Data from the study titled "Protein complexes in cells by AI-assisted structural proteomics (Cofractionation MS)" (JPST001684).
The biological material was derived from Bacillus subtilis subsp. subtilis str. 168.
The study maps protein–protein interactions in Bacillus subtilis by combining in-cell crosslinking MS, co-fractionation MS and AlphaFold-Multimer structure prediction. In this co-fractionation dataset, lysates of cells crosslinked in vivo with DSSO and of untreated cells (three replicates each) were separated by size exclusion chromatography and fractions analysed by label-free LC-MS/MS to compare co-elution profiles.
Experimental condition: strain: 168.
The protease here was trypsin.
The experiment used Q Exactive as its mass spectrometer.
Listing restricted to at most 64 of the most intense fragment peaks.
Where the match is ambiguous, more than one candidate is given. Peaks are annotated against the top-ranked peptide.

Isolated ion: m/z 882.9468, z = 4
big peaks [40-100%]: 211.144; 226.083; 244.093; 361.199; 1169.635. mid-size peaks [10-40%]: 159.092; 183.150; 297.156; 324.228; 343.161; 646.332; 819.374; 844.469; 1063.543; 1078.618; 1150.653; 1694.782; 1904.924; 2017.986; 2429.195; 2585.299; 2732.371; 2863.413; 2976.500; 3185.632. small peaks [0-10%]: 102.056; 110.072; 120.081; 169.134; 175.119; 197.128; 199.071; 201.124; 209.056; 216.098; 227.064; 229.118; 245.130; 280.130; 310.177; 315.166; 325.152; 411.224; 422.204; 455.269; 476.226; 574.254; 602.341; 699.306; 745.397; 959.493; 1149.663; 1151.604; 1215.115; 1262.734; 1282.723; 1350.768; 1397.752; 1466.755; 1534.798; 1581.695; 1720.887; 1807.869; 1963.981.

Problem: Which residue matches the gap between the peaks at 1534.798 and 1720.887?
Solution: Gap: 186.089 | Match: tryptophan (W) | Residue mass: 186.079

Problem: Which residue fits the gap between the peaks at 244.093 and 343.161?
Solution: Subtraction gives 99.068, which matches the residue mass of valine (V) (99.068).

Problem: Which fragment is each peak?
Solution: {"102.06": "a1", "110.07": "imm H", "120.08": "imm F", "159.09": "imm W", "169.13": "int. VP-28", "175.12": "y1", "183.15": "int. PL-28", "197.13": "int. VP", "201.12": "int. DL-28", "211.14": "int. PL", "216.10": "a2", "226.08": "b2-18", "227.06": "b2-17", "229.12": "int. DL", "244.09": "b2", "245.13": "int. IM", "315.17": "a3", "324.23": "int. PLI", "325.15": "b3-18", "343.16": "b3", "361.20": "y2", "422.20": "b4-18", "455.27": "int. PLIM", "476.23": "y3", "602.34": "int. PLIMF", "646.33": "y5", "745.40": "y6", "844.47": "y7", "959.49": "y8", "1151.60": "y10-18", "1169.64": "y10", "1215.12": "y22(2+)", "1282.72": "y11", "1397.75": "y12", "1534.80": "y13", "1720.89": "y14", "1963.98": "y17", "2429.20": "y22", "2585.30": "y24", "2732.37": "y25", "2863.41": "y26", "2976.50": "y27"}

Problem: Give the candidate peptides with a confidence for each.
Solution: ENVPLIMFGVGASHLAGDWHDLPLDVVGLDWR [99%]

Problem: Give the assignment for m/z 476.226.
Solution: The m/z 476.226 peak is y3, meaning the last 3 residues (DWR), charge 1+.

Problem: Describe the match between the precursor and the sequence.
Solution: The calculated m/z is 882.9488, so the error is -2.2 ppm.